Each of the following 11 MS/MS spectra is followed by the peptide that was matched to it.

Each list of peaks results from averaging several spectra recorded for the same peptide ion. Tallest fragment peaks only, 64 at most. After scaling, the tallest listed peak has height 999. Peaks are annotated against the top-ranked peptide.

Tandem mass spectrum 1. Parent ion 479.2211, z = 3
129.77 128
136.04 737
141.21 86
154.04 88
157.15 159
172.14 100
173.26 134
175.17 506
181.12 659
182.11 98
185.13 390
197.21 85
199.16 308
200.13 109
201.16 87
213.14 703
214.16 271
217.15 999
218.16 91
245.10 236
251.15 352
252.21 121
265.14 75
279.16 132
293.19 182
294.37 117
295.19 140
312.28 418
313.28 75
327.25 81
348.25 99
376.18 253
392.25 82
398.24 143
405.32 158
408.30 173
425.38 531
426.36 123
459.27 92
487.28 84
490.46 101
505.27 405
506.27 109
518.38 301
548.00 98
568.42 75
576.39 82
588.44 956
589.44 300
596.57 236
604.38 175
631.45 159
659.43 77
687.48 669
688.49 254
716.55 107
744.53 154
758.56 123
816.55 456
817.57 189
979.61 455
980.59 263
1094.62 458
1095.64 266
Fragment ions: a2 at 217.15 | y4 at 588.44 | imm Y at 136.04 | y3++ at 213.14 | y5 at 687.48 | y3 at 425.38 | y1 at 175.17 | y8 at 1094.62 | y6 at 816.55 | y7 at 979.61 | y2 at 312.28 | y4 iso1 at 589.44 | y8 iso1 at 1095.64 | y7 iso1 at 980.59 | y5 iso1 at 688.49 | y9++ at 596.57 | b2 at 245.10 | y6 iso1 at 817.57 | y3-NH3 at 408.30 | b10++ at 631.45 | y9+++ at 398.24 | y3 iso1 at 426.36 | y7++ at 490.46 | y8++ at 548.00
Sequences that fit: {"DEPDYEVYLHR": "almost certain"}
Chemical formula: C64H90N16O22 | Order not shown by the fragments: D1-E2

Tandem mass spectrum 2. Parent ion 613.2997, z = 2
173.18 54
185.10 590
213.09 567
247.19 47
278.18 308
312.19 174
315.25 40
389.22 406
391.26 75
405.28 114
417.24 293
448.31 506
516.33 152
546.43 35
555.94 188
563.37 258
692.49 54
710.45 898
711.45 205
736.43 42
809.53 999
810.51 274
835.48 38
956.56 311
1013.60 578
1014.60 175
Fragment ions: y7 at 809.53 | y6 at 710.45 | a2 at 185.10 | y9 at 1013.60 | b2 at 213.09 | y4 at 448.31 | a4 at 389.22 | y8 at 956.56 | y2 at 278.18 | b4 at 417.24 | y7 iso1 at 810.51 | y5 at 563.37 | y6 iso1 at 711.45 | y10++ at 555.94 | y9 iso1 at 1014.60 | b5 at 516.33 | y7++ at 405.28 | y3 at 391.26 | y6-H2O at 692.49 | b8 at 835.48 | y5-NH3 at 546.43
Sequences that fit: {"DPGFVFDGLMK": "almost certain"}
Chemical formula: C57H84N12O16S | Order not shown by the fragments: M10-K11

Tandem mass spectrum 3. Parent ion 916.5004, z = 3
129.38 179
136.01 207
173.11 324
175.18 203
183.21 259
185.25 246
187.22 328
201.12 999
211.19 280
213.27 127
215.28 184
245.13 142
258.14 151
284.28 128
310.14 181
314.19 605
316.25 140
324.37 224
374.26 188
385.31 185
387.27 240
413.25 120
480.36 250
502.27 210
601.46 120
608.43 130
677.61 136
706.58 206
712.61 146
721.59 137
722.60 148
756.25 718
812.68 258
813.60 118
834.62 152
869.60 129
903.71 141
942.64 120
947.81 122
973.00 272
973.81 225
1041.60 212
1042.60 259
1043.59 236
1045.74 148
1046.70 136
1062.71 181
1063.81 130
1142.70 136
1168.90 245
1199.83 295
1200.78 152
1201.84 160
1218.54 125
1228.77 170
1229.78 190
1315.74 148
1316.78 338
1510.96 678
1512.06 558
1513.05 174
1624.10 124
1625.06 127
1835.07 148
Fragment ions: b2 at 201.12 | y13++ at 756.25 | y13 at 1510.96 | b3 at 314.19 | y13 iso1 at 1512.06 | b12-H2O at 1316.78 | a2 at 173.11 | y10 at 1199.83 | b2-H2O at 183.21 | y14++ at 812.68 | y4 at 480.36 | imm Y at 136.01 | a4 at 385.31 | y2 at 310.14 | y9 at 1062.71 | y7 at 834.62 | y10 iso1 at 1200.78 | y6 at 721.59 | y9 iso1 at 1063.81 | y5 at 608.43 | y14 iso1 at 1625.06 | y14 at 1624.10 | b4 at 413.25
Sequences that fit: {"AELVDEEQPILPTLHDIILQGLYK": "almost certain"}
Chemical formula: C126H203N29O39 | Order not shown by the fragments: A1-E2, D5-I10, P12-L14, D16-I17, G21-L22, Y23-K24

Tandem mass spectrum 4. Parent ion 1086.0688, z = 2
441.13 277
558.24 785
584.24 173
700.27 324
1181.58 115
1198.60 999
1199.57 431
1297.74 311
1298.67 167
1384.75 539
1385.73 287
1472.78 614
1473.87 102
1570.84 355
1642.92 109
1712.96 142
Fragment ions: y13 at 1198.60 | y6 at 558.24 | y15 at 1384.75 | y13 iso1 at 1199.57 | y17 at 1570.84 | b8 at 700.27 | y14 at 1297.74 | y15 iso1 at 1385.73 | b5-H2O at 441.13 | b7-NH3 at 584.24 | y14 iso1 at 1298.67 | y19 at 1712.96 | y13-NH3 at 1181.58
Sequences that fit: {"AASTQAAVSSVNSAPAVTSGGPLK": "highly likely"}
Chemical formula: C91H155N27O34 | Order not shown by the fragments: A1-Q5, N12-T18, S19-K24

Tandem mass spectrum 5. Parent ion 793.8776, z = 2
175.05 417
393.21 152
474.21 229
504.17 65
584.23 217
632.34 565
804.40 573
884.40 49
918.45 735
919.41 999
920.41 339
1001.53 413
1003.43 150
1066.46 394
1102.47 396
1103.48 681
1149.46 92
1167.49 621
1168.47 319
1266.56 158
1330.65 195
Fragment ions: y9 at 919.41 | y11 at 1167.49 | y8 at 804.40 | y6 at 632.34 | y1 at 175.05 | y10 at 1066.46 | y9 iso1 at 920.41 | y11 iso1 at 1168.47 | y4 at 474.21 | y11++ at 584.23 | y12 at 1330.65 | y11-H2O at 1149.46 | b6-NH3 at 504.17 | b9 at 884.40
Sequences that fit: {"AGGAYTM(+15.99)N(+0.98)TASAVTVR": "almost certain"}
Chemical formula: C65H107N19O25S | Order not shown by the fragments: A1-A4, S11-A12, V13-V15

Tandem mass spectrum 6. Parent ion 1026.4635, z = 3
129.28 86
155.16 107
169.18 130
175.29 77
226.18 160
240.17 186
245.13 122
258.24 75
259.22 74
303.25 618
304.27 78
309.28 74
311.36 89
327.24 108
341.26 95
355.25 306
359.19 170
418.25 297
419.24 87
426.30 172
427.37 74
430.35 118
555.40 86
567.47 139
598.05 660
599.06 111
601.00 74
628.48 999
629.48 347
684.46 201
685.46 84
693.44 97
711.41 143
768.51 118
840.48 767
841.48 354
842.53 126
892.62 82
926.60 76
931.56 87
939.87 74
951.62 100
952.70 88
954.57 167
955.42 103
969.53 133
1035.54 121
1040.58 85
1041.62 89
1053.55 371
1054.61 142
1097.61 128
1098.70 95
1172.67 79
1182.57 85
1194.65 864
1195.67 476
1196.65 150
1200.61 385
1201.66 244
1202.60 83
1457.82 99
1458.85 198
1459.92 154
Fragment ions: y6 at 628.48 | y12 at 1194.65 | y8 at 840.48 | y12++ at 598.05 | y3 at 303.25 | y12 iso1 at 1195.67 | b10 at 1200.61 | b9 at 1053.55 | y8 iso1 at 841.48 | y6 iso1 at 629.48 | y4 at 418.25 | b10 iso1 at 1201.66 | b8 or y27+++ at 954.57 | b6 at 711.41 | b9 iso1 at 1054.61 | y9 at 969.53 | y11 at 1097.61 | b9-H2O at 1035.54 | b7 at 768.51 | y9-H2O at 951.62 | b6-H2O at 693.44 | y11 iso1 at 1098.70 | y4 iso1 at 419.24 | b10-H2O at 1182.57 | y10 at 1040.58 | a10 at 1172.67 | y1 at 175.29 | a8 at 926.60 | y19++ at 939.87 | b10++ at 601.00
Sequences that fit: {"ESDEHLGWVFPAAADEEPGAEPN(+0.98)PLN(+0.98)GAR": "almost certain"}
Chemical formula: C134H193N35O49 | Order not shown by the fragments: E1-L6, W8-V9, P11-E17, P22-N23, P24-L25, G27-A28

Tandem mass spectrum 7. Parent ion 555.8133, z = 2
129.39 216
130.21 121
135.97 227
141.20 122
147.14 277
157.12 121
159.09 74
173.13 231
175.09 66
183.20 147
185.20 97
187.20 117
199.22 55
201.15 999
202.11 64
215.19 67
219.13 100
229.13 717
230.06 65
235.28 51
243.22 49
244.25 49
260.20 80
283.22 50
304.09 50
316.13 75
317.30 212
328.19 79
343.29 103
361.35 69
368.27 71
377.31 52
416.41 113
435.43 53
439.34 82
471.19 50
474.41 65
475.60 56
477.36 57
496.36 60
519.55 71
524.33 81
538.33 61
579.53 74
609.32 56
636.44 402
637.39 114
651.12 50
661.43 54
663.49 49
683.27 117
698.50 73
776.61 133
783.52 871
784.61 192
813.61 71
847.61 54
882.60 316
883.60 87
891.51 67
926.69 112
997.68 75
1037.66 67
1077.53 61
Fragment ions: a2 at 201.15 | y7 at 783.52 | b2 at 229.13 | y6 at 636.44 | y8 at 882.60 | y1 at 147.14 | y3 at 317.30 | y7 iso1 at 784.61 | y6 iso1 at 637.39 | y4 at 416.41 | y8 iso1 at 883.60 | y2 at 260.20 | b3 at 328.19 | y5 at 579.53 | y2-NH3 at 243.22
Sequences that fit: {"DLVFGYVGIK": "almost certain"}
Chemical formula: C54H83N11O14 | Order not shown by the fragments: D1-L2

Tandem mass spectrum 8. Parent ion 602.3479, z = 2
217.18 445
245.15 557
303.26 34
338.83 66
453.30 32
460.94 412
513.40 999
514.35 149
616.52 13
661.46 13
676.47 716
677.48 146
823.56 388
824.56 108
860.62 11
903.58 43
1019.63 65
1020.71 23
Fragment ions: y5 at 513.40 | y6 at 676.47 | y8++ at 460.94 | y7 at 823.56 | y5 iso1 at 514.35 | y6 iso1 at 677.48 | y7 iso1 at 824.56 | y6++ at 338.83 | y9 at 1019.63 | y8-NH3 at 903.58 | y3 at 303.26 | y9 iso1 at 1020.71
Sequences that fit: {"ALVPFYPLAGR": "almost certain"}
Chemical formula: C59H90N14O13 | Order not shown by the fragments: A1-L2, P7-L8, A9-R11

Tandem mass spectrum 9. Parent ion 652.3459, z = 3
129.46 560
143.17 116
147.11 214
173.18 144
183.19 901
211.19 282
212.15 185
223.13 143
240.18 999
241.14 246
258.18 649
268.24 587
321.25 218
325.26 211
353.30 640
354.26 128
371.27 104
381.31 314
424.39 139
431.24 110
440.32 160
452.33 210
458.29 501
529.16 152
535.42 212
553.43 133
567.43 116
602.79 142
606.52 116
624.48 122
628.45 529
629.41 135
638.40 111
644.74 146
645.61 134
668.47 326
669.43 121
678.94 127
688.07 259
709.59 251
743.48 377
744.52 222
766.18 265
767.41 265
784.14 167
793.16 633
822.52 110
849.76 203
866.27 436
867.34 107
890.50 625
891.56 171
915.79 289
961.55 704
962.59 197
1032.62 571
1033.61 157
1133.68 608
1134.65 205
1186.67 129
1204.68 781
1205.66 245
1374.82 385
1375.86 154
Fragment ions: b2-H2O at 240.18 | y12 at 1204.68 | y9 at 961.55 | b2 at 258.18 | b3-H2O at 353.30 | y16++ at 793.16 | y8 at 890.50 | y11 at 1133.68 | y10 at 1032.62 | y6 at 628.45 | y4 at 458.29 | y14 at 1374.82 | y7 at 743.48 | y14++ at 688.07 | y12 iso1 at 1205.66 | y3 at 321.25 | y1 at 147.11 | y11 iso1 at 1134.65 | y17++ at 849.76 | y9 iso1 at 962.59 | y8 iso1 at 891.56 | y16-H2O++ at 784.14 | y10 iso1 at 1033.61 | y14 iso1 at 1375.86 | y16+++ at 529.16 | y12++ at 602.79 | y6 iso1 at 629.41 | y5-H2O or a5 at 553.43 | y12-H2O at 1186.67 | y14-H2O++ at 678.94 | y11++ at 567.43 | b6 at 638.40 | b8 at 822.52 | b3 at 371.27
Sequences that fit: {"EQLPIGIATAAFDGIHSSK": "almost certain"}
Chemical formula: C87H139N23O28 | Order not shown by the fragments: E1-Q2, P4-I5, G14-I15

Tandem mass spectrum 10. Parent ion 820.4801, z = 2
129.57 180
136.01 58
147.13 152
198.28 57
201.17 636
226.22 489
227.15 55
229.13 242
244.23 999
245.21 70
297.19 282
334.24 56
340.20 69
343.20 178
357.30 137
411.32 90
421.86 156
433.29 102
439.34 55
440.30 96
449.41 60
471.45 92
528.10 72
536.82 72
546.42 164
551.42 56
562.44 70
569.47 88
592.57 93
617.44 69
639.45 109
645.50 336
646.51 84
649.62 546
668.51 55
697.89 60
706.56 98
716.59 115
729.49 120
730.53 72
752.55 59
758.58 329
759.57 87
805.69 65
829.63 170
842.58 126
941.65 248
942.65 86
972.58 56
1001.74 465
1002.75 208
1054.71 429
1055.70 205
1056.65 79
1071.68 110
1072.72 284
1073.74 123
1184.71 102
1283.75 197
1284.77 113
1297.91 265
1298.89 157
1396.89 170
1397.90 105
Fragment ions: y2 at 244.23 | a2 at 201.17 | y12++ at 649.62 | y2-H2O at 226.22 | y9 at 1001.74 | y10 at 1072.72 | y12 at 1297.91 | b2 at 229.13 | y9 iso1 at 1002.75 | b12 at 1283.75 | b3 at 343.20 | b13 at 1396.89 | y12 iso1 at 1298.89 | y1 at 147.13 | y3 at 357.30 | y10 iso1 at 1073.74 | b12 iso1 at 1284.77 | b10 at 1071.68 | b6 at 639.45 | b13 iso1 at 1397.90 | b11 at 1184.71 | y13++ at 706.56 | b4 at 440.30 | y5 at 569.47 | y3-NH3 at 340.20 | y7 at 805.69 | b9 at 972.58 | y4-NH3 at 439.34 | y6 at 668.51
Sequences that fit: {"DINPQAPVHVLVIPK": "almost certain"}
Chemical formula: C76H126N20O20 | Order not shown by the fragments: D1-I2, P7-V8

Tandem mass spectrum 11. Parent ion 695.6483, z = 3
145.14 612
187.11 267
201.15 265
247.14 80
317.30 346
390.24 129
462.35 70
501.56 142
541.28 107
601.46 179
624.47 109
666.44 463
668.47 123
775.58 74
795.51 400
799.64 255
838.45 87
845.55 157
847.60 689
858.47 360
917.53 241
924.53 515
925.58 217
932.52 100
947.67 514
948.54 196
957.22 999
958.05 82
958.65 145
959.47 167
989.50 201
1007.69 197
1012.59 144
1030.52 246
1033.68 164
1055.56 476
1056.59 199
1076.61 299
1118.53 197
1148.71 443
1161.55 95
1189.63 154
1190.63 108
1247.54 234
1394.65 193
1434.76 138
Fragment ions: y16++ at 957.22 | a2 at 145.14 | y8 at 924.53 | y9 at 1055.56 | y6 at 666.44 | y7 at 795.51 | y3 at 317.30 | y13++ at 799.64 | b9 at 1030.52 | b8 at 917.53 | y8 iso1 at 925.58 | y9 iso1 at 1056.59 | y17++ at 1007.69 | b9-H2O at 1012.59 | y12 at 1434.76 | b10 at 1161.55
Sequences that fit: {"ATGEEYHELMEEFMAAVK": "almost certain"}
Chemical formula: C91H137N21O31S2 | Order not shown by the fragments: G3-E5, H7-E8, F13-A15, A16-K18

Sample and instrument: Organism(s): Zea mays. Note that fragmentation was by HCD. Low-resolution MS/MS; allow 0.5 m/z on fragment masses.